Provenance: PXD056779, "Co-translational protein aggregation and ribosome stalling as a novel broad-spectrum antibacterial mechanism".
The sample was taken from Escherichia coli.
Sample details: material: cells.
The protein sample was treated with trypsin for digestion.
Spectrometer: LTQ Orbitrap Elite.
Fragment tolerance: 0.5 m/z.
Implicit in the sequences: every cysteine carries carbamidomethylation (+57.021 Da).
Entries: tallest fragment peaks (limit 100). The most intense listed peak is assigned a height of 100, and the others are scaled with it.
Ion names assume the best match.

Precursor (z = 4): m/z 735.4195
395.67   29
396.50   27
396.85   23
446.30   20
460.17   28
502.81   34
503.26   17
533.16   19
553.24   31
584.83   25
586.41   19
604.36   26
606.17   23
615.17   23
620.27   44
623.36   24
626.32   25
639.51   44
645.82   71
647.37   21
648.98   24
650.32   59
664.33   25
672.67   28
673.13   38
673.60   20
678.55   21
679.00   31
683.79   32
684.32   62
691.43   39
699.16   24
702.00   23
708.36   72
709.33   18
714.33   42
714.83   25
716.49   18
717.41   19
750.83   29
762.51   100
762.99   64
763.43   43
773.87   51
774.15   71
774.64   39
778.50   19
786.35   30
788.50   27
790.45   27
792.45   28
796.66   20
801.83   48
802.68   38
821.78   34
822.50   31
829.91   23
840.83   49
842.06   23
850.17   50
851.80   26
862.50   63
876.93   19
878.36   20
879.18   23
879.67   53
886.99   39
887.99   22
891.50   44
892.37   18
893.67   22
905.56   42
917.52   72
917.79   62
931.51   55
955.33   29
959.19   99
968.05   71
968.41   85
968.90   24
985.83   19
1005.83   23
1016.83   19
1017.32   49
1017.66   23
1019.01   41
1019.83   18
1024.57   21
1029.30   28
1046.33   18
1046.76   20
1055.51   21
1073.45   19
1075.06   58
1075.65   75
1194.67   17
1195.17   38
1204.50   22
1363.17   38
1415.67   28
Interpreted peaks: {"533.16": "y4", "620.27": "y5 +S", "691.43": "y6 +A", "790.45": "y7 +V", "905.56": "y8 +D", "1204.50": "y11 +VTV", "1415.67": "y13 +PN", "708.36": "y13^2", "786.35": "y14^2 +R", "821.78": "y15^2 +A", "1024.57": "y18^2 +IYE", "792.45": "b8", "891.50": "b9 +V", "446.30": "b9^2", "648.98": "b12^2 +IYE", "684.32": "b13^2 +A", "762.51": "b14^2 +R", "917.52": "b17^2 +PNV", "1017.66": "b19^2 +TV", "679.00": "b19^3", "1075.06": "b20^2 +D", "604.36": "b6-H2O", "645.82": "y17^3 or b18^3", "717.41": "b7-H2O or b20^3", "968.05": "y17^2 or b18^2", "892.37": "b9 isotope"}
Peptide: RVPLGVIGVIYEARPNVTVDVASLCLK
Confidence: 99%
Lower-ranked matches: none found
Modified residues: only the fixed ones
Formula: C132H224N36O37S
Calculated mass: 2937.6474 Da
Explained intensity: 30%
Cleavages seen: 12 of 26
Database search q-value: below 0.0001
Protein's organism: Escherichia coli
Residues the ladder does not order: R1-G8, I10-E12, P15-N16, T18-V19, L24-K27